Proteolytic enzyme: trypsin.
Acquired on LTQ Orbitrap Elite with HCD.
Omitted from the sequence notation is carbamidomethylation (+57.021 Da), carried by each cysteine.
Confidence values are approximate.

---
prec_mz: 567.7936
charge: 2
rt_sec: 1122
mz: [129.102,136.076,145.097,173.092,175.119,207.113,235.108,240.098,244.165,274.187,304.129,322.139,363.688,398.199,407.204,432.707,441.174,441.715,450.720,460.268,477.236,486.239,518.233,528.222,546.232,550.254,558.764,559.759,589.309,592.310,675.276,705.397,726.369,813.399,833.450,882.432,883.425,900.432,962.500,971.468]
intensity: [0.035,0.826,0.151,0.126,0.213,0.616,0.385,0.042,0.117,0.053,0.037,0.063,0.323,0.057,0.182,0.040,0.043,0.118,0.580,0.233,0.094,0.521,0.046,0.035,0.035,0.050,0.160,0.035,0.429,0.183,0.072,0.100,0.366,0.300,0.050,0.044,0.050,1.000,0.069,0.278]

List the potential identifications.
TAEQIGYQPK (0.99)

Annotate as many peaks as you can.
- 129.102: y1-H2O
- 136.076: Y immonium
- 145.097: a2
- 173.092: b2
- 244.165: y2
- 592.310: y5
- 705.397: y6
- 833.450: y7
- 962.500: y8